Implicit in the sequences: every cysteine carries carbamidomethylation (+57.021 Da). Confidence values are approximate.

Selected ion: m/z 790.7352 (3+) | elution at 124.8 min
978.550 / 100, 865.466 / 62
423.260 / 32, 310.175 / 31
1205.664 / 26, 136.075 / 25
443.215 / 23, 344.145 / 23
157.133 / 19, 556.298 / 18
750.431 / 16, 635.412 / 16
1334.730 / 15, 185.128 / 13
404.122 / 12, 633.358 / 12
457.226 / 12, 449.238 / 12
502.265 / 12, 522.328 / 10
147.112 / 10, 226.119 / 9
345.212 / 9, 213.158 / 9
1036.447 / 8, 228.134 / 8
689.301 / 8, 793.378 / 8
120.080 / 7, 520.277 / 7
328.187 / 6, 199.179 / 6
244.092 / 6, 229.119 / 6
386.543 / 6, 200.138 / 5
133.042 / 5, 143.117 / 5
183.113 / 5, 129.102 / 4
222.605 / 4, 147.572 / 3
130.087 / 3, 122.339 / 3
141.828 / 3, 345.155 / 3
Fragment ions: y8 at 978.550, y7 at 865.466, y3 at 423.260, y2 at 310.175, immonium Y at 136.075, int(DDLV) at 443.215, int(IDD) at 344.145, a2 at 157.133, y6 at 750.431, y5 at 635.412, b2 at 185.128, int(CNE) at 404.122, b6 at 633.358, int(IIDD) at 457.226, b4 at 449.238, b5-H2O at 502.265, y4 at 522.328, y1 at 147.112, int(LV) at 213.158, int(GGI) at 228.134, b5 at 520.277, int(DLV) at 328.187, int(NE) at 244.092, int(ID) at 229.119, immonium C(cam) at 133.042, y1-H2O at 129.102, y1-NH3 at 130.087
Top hit: ALYTALCNEEGGIIDDLVIYK, probability 0.99
Modified residues: only the fixed ones
Monoisotopic mass: 2369.1825 Da
Precursor mass error: +0.6 ppm
Intensity explained: 77%
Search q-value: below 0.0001
Protein: Aminomethyltransferase (gcvT, P64224)
Order taken from the database: A1-L2, Y3-T4, C7-I13

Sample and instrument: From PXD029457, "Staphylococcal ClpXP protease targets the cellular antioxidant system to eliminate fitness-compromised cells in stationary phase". The material is from Staphylococcus aureus. The proteins were cleaved with trypsin. Recorded on Orbitrap Fusion Lumos.